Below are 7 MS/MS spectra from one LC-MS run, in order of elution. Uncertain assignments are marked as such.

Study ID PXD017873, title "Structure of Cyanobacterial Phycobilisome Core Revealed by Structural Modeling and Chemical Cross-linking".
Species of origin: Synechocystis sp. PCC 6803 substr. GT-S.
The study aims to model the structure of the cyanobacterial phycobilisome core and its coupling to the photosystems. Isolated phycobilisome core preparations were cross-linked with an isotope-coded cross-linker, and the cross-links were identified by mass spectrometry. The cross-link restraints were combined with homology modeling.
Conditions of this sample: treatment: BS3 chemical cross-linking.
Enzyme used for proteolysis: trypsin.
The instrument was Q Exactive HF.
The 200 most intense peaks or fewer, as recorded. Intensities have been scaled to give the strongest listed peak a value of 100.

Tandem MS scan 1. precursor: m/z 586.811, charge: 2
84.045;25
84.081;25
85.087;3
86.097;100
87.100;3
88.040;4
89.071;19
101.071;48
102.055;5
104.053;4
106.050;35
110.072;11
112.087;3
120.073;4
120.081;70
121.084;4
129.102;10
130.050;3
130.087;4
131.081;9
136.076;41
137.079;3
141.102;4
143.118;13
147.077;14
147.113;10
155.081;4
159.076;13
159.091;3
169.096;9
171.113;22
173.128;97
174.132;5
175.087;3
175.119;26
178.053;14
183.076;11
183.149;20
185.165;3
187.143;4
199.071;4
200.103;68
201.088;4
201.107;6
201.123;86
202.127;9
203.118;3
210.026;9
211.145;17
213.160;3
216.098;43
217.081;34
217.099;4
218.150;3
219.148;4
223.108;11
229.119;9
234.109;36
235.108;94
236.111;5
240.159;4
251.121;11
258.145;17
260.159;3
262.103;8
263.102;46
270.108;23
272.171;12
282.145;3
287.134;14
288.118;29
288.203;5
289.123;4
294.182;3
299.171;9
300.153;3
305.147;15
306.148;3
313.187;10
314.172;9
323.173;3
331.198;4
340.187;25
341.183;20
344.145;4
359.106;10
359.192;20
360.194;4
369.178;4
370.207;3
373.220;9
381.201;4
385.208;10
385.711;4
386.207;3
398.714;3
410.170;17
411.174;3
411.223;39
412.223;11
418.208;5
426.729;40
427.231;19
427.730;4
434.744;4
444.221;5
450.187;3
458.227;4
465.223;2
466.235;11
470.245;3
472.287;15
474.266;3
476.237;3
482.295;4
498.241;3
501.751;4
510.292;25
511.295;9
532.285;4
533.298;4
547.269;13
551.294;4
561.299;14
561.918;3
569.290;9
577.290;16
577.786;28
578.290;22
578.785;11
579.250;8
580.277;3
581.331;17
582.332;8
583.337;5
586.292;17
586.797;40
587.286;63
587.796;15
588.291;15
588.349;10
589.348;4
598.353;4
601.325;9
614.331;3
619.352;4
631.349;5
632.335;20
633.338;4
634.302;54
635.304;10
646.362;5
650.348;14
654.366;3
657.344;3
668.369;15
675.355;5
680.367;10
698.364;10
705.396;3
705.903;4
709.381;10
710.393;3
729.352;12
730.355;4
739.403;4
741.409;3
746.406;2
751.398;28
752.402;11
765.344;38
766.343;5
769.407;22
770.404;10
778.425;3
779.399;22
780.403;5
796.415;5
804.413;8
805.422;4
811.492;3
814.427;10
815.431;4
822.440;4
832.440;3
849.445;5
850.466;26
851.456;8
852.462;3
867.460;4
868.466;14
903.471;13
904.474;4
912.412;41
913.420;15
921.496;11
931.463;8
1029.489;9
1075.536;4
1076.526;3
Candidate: SLGTPIEAVAQS (very strong)
Intensity explained: 37%
Backbone bonds with an ion: 8 of 11
Protein: Allophycocyanin alpha chain (apcA, Q01951)
Peptide ends: one end was not made by the enzyme
Peak identities:
* 84.045 = Imm-E-H2O
* 86.097 = Imm-L/I
* 87.100 = Imm-L/I M+1
* 88.040 = y1-H2O
* 101.071 = Imm-Q
* 102.055 = Imm-E
* 106.050 = y1
* 173.128 = a2
* 174.132 = a2 M+1
* 201.123 = b2
* 202.127 = b2 M+1
* 216.098 = y2-H2O
* 217.081 = y2-NH3
* 217.099 = y2-H2O M+1
* 234.109 = y2
* 258.145 = b3
* 282.145 = int(EAV-H2O)
* 287.134 = y3-H2O
* 288.118 = y3-NH3
* 289.123 = y3-NH3 M+1
* 299.171 = int(VAQ)
* 300.153 = int(EAV)
* 305.147 = y3
* 306.148 = y3 M+1
* 314.172 = int(IEA)
* 331.198 = a4
* 340.187 = int(PIE)
* 341.183 = b4-H2O
* 359.192 = b4
* 360.194 = b4 M+1
* 370.207 = int(AVAQ)
* 411.223 = int(PIEA)
* 412.223 = int(PIEA) M+1
* 458.227 = y5-NH3
* 510.292 = int(PIEAV)
* 511.295 = int(PIEAV) M+1
* 581.331 = int(PIEAVA)
* 582.332 = int(PIEAVA) M+1
* 583.337 = int(PIEAVA) M+2
* 680.367 = b7-H2O
* 698.364 = b7
* 741.409 = a8
* 751.398 = b8-H2O
* 752.402 = b8-H2O M+1
* 769.407 = b8
* 770.404 = b8 M+1
* 796.415 = y8-H2O
* 814.427 = y8
* 815.431 = y8 M+1
* 850.466 = b9-H2O
* 921.496 = b10-H2O

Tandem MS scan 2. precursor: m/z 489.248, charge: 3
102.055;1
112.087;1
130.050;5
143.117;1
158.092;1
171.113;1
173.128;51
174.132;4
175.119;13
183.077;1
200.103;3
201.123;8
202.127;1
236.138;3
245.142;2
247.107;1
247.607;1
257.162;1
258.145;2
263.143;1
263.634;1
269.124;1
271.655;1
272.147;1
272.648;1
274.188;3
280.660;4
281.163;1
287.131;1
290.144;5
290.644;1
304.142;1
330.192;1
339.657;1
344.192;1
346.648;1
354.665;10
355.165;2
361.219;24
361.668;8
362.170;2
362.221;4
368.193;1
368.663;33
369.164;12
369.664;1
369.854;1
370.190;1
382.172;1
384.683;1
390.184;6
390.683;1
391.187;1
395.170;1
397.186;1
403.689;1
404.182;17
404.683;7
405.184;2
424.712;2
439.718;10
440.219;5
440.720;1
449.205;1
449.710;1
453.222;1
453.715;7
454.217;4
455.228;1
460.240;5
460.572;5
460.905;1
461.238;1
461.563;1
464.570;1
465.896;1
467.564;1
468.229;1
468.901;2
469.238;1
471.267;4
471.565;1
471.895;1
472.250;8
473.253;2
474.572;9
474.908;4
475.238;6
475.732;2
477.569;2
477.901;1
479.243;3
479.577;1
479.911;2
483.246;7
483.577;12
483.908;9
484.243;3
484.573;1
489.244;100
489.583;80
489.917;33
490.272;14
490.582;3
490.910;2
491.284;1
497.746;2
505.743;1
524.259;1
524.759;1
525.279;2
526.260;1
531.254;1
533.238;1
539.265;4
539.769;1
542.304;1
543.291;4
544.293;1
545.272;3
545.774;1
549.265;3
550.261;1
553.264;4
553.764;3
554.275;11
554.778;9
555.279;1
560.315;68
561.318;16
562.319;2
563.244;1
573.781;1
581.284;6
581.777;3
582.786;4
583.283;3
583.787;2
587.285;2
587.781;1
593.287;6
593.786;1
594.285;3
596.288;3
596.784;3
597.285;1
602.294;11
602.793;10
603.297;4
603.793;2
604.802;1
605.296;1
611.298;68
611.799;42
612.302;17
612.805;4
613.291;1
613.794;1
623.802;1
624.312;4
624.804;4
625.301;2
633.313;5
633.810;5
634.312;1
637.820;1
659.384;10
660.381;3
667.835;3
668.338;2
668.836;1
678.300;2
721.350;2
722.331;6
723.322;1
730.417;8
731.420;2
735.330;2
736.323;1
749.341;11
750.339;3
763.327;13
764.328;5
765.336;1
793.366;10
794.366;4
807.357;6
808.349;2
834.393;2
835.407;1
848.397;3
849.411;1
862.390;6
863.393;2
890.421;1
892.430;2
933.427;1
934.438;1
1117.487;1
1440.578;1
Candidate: SLGTPIEAVAQSVR + a calcium ion in place of two protons (+37.947 Da) (site open) (strong)
Protein: Allophycocyanin alpha chain (apcA, Q01951)
Peak identities:
* 112.087 = Imm-R-NH3
* 143.117 = int(LG-CO)
* 158.092 = y1-NH3
* 171.113 = int(LG)
* 173.128 = a2
* 174.132 = a2 M+1
* 175.119 = y1
* 200.103 = int(AQ)
* 201.123 = b2
* 202.127 = b2 M+1
* 236.138 = y4-H2O++
* 245.142 = y4++
* 257.162 = y2-NH3
* 258.145 = b3
* 271.655 = y5-H2O++
* 272.147 = y5-NH3++
* 272.648 = y5-NH3++ M+1
* 274.188 = y2
* 280.660 = y5++
* 281.163 = y5++ M+1
* 330.192 = y6++
* 344.192 = y3-NH3
* 361.219 = y3
* 362.221 = y3 M+1
* 449.205 = y8++
* 449.710 = y8++ M+1
* 460.240 = y13+++
* 460.572 = y13+++ M+1
* 460.905 = y13+++ M+2
* 461.238 = y13+++ M+3
* 471.267 = y4-H2O
* 472.250 = y4-NH3
* 473.253 = y4-NH3 M+1
* 483.246 = parent-H2O+++
* 483.577 = parent-NH3+++
* 483.908 = parent-NH3+++ M+1
* 484.243 = parent-NH3+++ M+2
* 484.573 = parent-NH3+++ M+3
* 542.304 = y5-H2O
* 543.291 = y5-NH3
* 544.293 = y5-NH3 M+1
* 545.272 = y10-H2O++
* 545.774 = y10-H2O++ M+1
* 554.275 = y10++
* 554.778 = y10++ M+1
* 555.279 = y10++ M+2
* 560.315 = y5
* 561.318 = y5 M+1
* 562.319 = y5 M+2
* 596.288 = y11-NH3++
* 596.784 = y11-NH3++ M+1
* 597.285 = y11-NH3++ M+2
* 624.312 = y12-H2O++
* 624.804 = y12-NH3++
* 625.301 = y12-NH3++ M+1
* 633.313 = y12++
* 633.810 = y12++ M+1
* 634.312 = y12++ M+2
* 659.384 = y6
* 660.381 = y6 M+1
* 730.417 = y7
* 731.420 = y7 M+1
* 736.323 = b7
* 807.357 = b8

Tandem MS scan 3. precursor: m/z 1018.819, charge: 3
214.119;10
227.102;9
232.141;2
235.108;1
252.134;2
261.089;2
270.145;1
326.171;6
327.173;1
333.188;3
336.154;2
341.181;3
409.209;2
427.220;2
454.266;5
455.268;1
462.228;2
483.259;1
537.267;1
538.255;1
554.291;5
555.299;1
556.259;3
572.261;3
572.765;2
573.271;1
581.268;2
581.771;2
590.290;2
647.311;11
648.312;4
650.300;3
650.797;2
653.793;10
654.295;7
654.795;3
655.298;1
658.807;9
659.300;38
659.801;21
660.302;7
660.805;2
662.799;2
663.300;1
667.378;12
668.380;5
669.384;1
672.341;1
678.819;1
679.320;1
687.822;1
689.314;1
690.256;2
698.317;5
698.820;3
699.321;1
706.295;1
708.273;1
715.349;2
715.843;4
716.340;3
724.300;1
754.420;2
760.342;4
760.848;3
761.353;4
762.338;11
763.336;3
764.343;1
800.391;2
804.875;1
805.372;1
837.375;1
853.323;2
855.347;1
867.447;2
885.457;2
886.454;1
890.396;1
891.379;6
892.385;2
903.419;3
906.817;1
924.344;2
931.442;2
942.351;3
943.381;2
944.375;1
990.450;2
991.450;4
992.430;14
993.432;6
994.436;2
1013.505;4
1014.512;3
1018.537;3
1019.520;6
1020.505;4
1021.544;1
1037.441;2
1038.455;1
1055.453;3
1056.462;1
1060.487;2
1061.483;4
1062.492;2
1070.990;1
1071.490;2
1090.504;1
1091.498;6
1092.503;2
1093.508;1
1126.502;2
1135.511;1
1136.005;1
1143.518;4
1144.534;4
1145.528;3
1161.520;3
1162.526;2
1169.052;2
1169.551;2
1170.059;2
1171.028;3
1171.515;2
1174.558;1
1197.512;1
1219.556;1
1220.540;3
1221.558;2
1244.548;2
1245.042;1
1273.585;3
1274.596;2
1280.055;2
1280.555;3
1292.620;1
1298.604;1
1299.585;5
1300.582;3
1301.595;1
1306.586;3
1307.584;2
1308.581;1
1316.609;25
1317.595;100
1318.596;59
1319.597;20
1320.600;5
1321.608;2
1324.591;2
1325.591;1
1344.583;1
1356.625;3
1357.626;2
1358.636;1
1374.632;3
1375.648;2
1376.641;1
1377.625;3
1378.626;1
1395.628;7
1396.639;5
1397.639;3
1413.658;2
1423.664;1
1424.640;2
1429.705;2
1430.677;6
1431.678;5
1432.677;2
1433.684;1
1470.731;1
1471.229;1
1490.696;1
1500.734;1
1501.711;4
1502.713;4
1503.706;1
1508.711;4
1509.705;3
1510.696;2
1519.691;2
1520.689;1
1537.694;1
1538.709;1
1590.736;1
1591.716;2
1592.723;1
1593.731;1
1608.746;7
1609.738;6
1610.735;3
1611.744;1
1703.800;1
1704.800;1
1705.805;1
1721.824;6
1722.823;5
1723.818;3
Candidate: NVPTAAISMGAM[Oxidation]ETYAIPEVTEN[Deamidated]GQETGR (strong)
Intensity explained: 59%
Backbone bonds with an ion: 19 of 28
Protein: Slr1258 protein (slr1258, P73798)
Peak identities:
* 214.119 = b2
* 227.102 = int(PE)
* 232.141 = y2
* 235.108 = int(YA)
* 252.134 = int(PTA-H2O)
* 270.145 = int(PTA)
* 326.171 = int(PEV)
* 327.173 = int(PEV) M+1
* 333.188 = y3
* 336.154 = int(TYA)
* 341.181 = int(PTAA)
* 427.220 = int(PEVT)
* 454.266 = int(PTAAI)
* 455.268 = int(PTAAI) M+1
* 462.228 = y4
* 483.259 = b5
* 537.267 = b6-NH3
* 554.291 = b6
* 555.299 = b6 M+1
* 556.259 = int(PEVTE)
* 590.290 = y5
* 647.311 = y6
* 648.312 = y6 M+1
* 650.300 = y12-H2O++
* 650.797 = y12-H2O++ M+1
* 659.300 = y12++
* 659.801 = y12++ M+1
* 660.302 = y12++ M+2
* 660.805 = y12++ M+3
* 667.378 = b7
* 668.380 = b7 M+1
* 669.384 = b7 M+2
* 715.843 = y13++
* 716.340 = y13++ M+1
* 762.338 = y7
* 763.336 = y7 M+1
* 764.343 = y7 M+2
* 867.447 = b9-H2O
* 885.457 = b9
* 886.454 = b9 M+1
* 891.379 = y8
* 892.385 = y8 M+1
* 992.430 = y9
* 993.432 = y9 M+1
* 994.436 = y9 M+2
* 1013.505 = b11
* 1014.512 = b11 M+1
* 1091.498 = y10
* 1092.503 = y10 M+1
* 1093.508 = y10 M+2
* 1143.518 = b12-NH3
* 1220.540 = y11
* 1299.585 = y12-H2O
* 1300.582 = y12-H2O M+1
* 1301.595 = y12-H2O M+2
* 1317.595 = y12
* 1318.596 = y12 M+1
* 1319.597 = y12 M+2
* 1320.600 = y12 M+3
* 1413.658 = y13-NH3
* 1430.677 = y13
* 1431.678 = y13 M+1
* 1432.677 = y13 M+2
* 1433.684 = y13 M+3
* 1501.711 = y14
* 1502.713 = y14 M+1
* 1503.706 = y14 M+2

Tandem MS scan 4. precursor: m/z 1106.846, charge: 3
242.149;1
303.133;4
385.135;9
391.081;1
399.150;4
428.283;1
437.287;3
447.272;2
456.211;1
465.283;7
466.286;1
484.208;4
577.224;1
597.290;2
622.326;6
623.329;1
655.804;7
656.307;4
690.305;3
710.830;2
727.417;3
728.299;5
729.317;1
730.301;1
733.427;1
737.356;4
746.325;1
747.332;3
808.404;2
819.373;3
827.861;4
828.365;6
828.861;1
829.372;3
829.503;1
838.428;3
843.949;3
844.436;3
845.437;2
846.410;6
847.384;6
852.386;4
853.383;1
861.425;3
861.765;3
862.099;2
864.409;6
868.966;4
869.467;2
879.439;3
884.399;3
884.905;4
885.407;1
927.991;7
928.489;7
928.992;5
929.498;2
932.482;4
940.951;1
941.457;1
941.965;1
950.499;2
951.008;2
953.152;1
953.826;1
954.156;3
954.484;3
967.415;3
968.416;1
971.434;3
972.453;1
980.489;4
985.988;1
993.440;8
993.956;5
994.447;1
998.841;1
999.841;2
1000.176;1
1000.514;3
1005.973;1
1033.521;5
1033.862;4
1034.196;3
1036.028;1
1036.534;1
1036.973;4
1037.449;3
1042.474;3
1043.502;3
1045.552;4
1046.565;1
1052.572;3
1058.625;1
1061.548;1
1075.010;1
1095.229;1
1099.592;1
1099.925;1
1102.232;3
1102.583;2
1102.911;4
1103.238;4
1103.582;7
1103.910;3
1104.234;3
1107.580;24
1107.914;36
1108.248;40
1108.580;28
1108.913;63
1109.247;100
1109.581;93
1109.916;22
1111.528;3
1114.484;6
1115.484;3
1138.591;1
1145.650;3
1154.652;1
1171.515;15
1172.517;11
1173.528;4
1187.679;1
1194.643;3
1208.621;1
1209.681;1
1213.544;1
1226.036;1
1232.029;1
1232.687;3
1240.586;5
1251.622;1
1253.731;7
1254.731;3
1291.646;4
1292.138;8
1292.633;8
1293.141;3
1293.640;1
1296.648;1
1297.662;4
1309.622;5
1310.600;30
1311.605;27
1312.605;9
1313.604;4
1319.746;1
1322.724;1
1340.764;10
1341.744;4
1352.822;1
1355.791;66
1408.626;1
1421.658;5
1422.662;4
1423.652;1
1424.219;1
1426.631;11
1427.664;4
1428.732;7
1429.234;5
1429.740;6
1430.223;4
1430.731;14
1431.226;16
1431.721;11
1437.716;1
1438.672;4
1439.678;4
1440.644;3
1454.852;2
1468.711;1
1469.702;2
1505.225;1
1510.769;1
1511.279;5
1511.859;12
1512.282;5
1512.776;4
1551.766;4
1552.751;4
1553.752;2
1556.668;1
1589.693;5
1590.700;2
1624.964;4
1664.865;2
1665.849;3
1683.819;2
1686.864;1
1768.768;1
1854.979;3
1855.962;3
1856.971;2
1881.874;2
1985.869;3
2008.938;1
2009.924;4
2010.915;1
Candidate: IYHWDGAGAAEPGDDVLLQPVFDDN[Deamidated]GNYIR (strong)
Intensity explained: 19%
Backbone bonds with an ion: 14 of 29
Protein: Sll1338 protein (sll1338, P74534)
Peak identities:
* 385.135 = int(PGDD)
* 399.150 = int(EPGD)
* 484.208 = y8++
* 597.290 = int(PGDDVL)
* 622.326 = y5
* 623.329 = y5 M+1
* 655.804 = y11++
* 656.307 = y11++ M+1
* 710.830 = y12-H2O++
* 737.356 = y6
* 827.861 = b16++
* 828.365 = b16++ M+1
* 828.861 = b16++ M+2
* 852.386 = y7
* 853.383 = y7 M+1
* 884.399 = b17++
* 884.905 = b17++ M+1
* 885.407 = b17++ M+2
* 940.951 = b18++
* 941.457 = b18++ M+1
* 941.965 = b18++ M+2
* 967.415 = y8
* 968.416 = y8 M+1
* 971.434 = b9
* 1042.474 = b10
* 1114.484 = y9
* 1115.484 = y9 M+1
* 1171.515 = b11
* 1172.517 = b11 M+1
* 1173.528 = b11 M+2
* 1213.544 = y10
* 1310.600 = y11
* 1311.605 = y11 M+1
* 1312.605 = y11 M+2
* 1313.604 = y11 M+3
* 1421.658 = y12-NH3
* 1422.662 = y12-NH3 M+1
* 1438.672 = y12
* 1439.678 = y12 M+1
* 1440.644 = b14
* 1551.766 = y13
* 2008.938 = b19

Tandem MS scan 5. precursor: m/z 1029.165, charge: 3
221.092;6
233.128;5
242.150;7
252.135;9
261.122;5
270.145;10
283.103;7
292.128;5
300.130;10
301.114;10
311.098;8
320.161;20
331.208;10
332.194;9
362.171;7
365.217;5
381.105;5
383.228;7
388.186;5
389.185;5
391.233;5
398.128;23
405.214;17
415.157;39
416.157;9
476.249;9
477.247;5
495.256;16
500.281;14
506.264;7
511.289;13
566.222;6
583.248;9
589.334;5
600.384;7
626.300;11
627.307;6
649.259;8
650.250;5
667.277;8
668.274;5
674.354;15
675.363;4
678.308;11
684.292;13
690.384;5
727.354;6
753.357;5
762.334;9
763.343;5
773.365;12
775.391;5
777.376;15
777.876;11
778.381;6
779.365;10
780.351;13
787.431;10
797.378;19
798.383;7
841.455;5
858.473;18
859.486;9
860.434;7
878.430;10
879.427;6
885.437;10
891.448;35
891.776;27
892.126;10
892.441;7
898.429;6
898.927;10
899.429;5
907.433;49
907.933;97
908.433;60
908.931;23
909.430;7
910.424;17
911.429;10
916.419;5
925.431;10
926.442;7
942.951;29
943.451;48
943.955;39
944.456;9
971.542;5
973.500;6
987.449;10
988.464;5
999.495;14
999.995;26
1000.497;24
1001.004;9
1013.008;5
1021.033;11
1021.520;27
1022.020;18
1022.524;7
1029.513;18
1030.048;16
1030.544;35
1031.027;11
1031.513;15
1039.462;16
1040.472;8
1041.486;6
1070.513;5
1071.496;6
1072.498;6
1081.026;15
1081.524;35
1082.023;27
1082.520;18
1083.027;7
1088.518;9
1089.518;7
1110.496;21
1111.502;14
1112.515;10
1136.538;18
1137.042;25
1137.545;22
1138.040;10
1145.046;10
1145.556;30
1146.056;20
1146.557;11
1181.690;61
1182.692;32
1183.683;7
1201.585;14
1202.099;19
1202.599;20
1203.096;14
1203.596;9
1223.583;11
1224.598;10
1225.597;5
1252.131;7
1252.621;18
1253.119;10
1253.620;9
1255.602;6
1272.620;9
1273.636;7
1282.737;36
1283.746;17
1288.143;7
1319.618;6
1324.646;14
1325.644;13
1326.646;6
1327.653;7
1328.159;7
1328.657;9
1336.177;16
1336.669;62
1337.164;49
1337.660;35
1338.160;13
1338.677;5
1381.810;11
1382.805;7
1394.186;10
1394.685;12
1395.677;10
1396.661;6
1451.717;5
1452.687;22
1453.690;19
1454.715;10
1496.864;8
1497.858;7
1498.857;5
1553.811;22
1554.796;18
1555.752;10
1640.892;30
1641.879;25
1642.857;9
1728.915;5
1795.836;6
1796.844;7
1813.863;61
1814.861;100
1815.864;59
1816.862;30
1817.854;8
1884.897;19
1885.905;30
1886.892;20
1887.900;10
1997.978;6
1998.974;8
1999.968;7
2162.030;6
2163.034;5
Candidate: NANDPATLQYLAPYTGATLAEHFMYQGK (very strong)
Intensity explained: 54%
Backbone bonds with an ion: 20 of 27
Protein: ATP synthase subunit alpha (atpA, P27179)
Peptide ends: one end was not made by the enzyme
Peak identities:
* 252.135 = int(PAT-H2O)
* 270.145 = int(PAT)
* 283.103 = b3-NH3
* 300.130 = b3
* 301.114 = int(AND)
* 332.194 = y3
* 362.171 = int(PYT)
* 383.228 = int(PATL)
* 398.128 = b4-NH3
* 405.214 = int(LQY)
* 415.157 = b4
* 416.157 = b4 M+1
* 476.249 = int(QYLA)
* 477.247 = y4-H2O
* 495.256 = y4
* 506.264 = int(TLQY)
* 511.289 = int(PATLQ)
* 566.222 = b6-NH3
* 583.248 = b6
* 626.300 = y5
* 627.307 = y5 M+1
* 667.277 = b7-NH3
* 674.354 = int(PATLQY)
* 675.363 = int(PATLQY) M+1
* 684.292 = b7
* 773.365 = y6
* 777.376 = y14++
* 777.876 = y14++ M+1
* 778.381 = y14++ M+2
* 779.365 = b8-H2O
* 780.351 = b8-NH3
* 797.378 = b8
* 798.383 = b8 M+1
* 898.429 = y16-H2O++
* 898.927 = y16-NH3++
* 899.429 = y16-NH3++ M+1
* 907.433 = y16++
* 907.933 = y16++ M+1
* 908.433 = y16++ M+2
* 908.931 = y16++ M+3
* 910.424 = y7
* 911.429 = y7 M+1
* 925.431 = b9
* 926.442 = b9 M+1
* 942.951 = y17++
* 943.451 = y17++ M+1
* 943.955 = y17++ M+2
* 944.456 = y17++ M+3
* 999.495 = y18++
* 999.995 = y18++ M+1
* 1000.497 = y18++ M+2
* 1001.004 = y18++ M+3
* 1039.462 = y8
* 1040.472 = y8 M+1
* 1081.026 = y19++
* 1081.524 = y19++ M+1
* 1082.023 = y19++ M+2
* 1082.520 = y19++ M+3
* 1110.496 = y9
* 1111.502 = y9 M+1
* 1112.515 = y9 M+2
* 1136.538 = y20-NH3++
* 1137.042 = y20-NH3++ M+1
* 1137.545 = y20-NH3++ M+2
* 1138.040 = y20-NH3++ M+3
* 1145.046 = y20++
* 1201.585 = b11
* 1223.583 = y10
* 1252.131 = y22++
* 1255.602 = b12-NH3
* 1272.620 = b12
* 1324.646 = y11
* 1325.644 = y11 M+1
* 1326.646 = y11 M+2
* 1327.653 = y24-NH3++
* 1328.159 = y24-NH3++ M+1
* 1328.657 = y24-NH3++ M+2
* 1336.177 = y24++
* 1452.687 = y13
* 1453.690 = y13 M+1
* 1795.836 = y16-H2O
* 1796.844 = y16-NH3
* 1813.863 = y16
* 1814.861 = y16 M+1
* 1815.864 = y16 M+2
* 1816.862 = y16 M+3
* 1884.897 = y17
* 1885.905 = y17 M+1
* 1997.978 = y18
* 1998.974 = y18 M+1
* 1999.968 = y18 M+2

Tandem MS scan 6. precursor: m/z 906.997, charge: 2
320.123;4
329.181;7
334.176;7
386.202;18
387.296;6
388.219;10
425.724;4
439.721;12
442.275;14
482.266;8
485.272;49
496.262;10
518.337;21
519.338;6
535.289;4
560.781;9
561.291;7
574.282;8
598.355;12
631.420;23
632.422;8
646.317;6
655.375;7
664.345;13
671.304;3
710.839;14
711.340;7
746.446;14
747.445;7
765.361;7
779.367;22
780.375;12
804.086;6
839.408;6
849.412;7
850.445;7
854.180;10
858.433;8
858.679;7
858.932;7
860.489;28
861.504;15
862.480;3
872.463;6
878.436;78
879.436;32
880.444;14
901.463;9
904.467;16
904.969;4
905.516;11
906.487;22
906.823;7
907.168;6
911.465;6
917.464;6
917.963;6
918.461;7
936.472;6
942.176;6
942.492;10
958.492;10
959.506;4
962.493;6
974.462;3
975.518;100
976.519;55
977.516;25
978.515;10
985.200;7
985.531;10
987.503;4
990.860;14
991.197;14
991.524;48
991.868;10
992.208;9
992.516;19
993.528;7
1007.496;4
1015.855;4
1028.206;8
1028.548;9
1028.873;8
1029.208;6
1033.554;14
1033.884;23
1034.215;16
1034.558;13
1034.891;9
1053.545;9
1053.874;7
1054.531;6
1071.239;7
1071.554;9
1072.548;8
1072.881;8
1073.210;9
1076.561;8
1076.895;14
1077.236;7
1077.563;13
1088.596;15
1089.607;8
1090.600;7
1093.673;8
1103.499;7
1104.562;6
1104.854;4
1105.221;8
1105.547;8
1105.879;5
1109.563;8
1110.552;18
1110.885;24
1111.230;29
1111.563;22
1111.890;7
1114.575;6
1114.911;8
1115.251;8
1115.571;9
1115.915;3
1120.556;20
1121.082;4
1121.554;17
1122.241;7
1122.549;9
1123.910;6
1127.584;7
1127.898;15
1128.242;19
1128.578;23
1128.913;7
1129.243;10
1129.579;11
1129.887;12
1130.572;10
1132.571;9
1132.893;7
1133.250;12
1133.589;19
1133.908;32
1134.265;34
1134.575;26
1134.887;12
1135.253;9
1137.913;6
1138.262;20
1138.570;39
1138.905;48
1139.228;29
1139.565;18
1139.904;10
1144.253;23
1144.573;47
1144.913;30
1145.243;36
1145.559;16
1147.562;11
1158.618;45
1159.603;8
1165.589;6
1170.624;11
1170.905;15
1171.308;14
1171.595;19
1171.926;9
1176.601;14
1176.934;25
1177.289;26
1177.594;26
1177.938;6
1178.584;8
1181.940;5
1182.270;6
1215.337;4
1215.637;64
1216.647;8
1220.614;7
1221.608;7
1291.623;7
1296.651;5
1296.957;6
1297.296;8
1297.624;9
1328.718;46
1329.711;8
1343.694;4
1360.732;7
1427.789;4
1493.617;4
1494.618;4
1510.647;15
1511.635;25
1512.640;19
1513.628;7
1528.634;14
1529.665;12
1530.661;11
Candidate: [Carbamyl]-ITQVIGPVIDAQFPSGK (weak)
Peak identities:
* 386.202 = b3
* 388.219 = y4
* 485.272 = b4
* 535.289 = y5
* 598.355 = b5
* 646.317 = y6-NH3
* 655.375 = b6
* 849.412 = y8
* 962.493 = y9
* 1158.618 = y11
* 1215.637 = y12
* 1216.647 = y12 M+1
* 1328.718 = y13
* 1329.711 = y13 M+1
* 1427.789 = y14

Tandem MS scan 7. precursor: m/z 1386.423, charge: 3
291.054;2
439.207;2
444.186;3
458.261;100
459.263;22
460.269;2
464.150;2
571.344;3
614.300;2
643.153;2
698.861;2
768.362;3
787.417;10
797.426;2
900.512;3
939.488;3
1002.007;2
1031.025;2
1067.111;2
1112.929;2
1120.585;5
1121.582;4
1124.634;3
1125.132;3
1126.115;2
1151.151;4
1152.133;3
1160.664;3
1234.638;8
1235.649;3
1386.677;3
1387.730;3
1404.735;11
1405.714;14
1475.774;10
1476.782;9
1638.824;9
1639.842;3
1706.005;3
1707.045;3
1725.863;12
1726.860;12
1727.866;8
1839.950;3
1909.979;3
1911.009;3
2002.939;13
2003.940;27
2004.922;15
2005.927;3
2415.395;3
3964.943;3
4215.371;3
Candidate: LRQLLKQPENSPLSVWEQVAISYAGLNGYIDTIPVDK isolated at M+2 (moderate) or LRQLLKQPEN[Deamidated]SPLSVWEQVAISYAGLNGYIDTIPVDK isolated at M+1 (very weak)
Deamidation and a 13C precursor both add about 1 Da.
Protein: ATP synthase subunit alpha (atpA, P27179)
Peak identities, taking the likeliest candidate:
* 444.186 = int(WEQ)
* 458.261 = y4
* 459.263 = y4 M+1
* 460.269 = y4 M+2
* 571.344 = y5
* 787.417 = y7
* 900.512 = y8
* 1120.585 = y10
* 1121.582 = y10 M+1
* 1234.638 = y11
* 1235.649 = y11 M+1
* 1404.735 = y13
* 1475.774 = y14
* 1476.782 = y14 M+1
* 1638.824 = y15
* 1725.863 = y16
* 1726.860 = y16 M+1
* 1727.866 = y16 M+2
* 1909.979 = y18